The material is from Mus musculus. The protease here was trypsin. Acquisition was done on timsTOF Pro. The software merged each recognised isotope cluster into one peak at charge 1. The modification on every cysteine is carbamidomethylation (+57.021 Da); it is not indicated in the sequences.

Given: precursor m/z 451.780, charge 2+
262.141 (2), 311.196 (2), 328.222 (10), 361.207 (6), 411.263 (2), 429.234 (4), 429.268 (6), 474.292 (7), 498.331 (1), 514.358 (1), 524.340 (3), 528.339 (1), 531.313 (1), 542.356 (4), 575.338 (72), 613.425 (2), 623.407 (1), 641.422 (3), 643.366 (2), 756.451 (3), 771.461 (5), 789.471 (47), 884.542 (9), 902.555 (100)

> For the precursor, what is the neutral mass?
Computed: 901.545 Da. Method: (m/z − 1.00728) × 2.

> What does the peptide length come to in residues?
7 residues in total.

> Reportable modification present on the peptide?
Yes. Mods: hydroxyisobutyrylation on K2.

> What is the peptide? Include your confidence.
LK[+86.0368]TLVDK
Match probability: 90%

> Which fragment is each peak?
902.555 is prec; 575.338 is y5; 789.471 is y6; 328.222 is b2; 474.292 is y4; 429.268 is b3; 361.207 is y3; 771.461 is y6-H2O; 542.356 is b4; 429.234 is TLVD internal; 524.340 is b4-H2O; 641.422 is b5; 756.451 is b6; 311.196 is b2-NH3; 262.141 is y2; 411.263 is b3-H2O; 613.425 is a5; 623.407 is b5-H2O; 514.358 is a4; 528.339 is K[+86.0368]TLV internal

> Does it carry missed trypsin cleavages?
Count: 0.

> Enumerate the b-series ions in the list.
b2, b3, b4, b5 and b6.

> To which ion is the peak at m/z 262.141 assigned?
The ion y2 accounts for m/z 262.141: the last 2 residues (DK), charge 1+.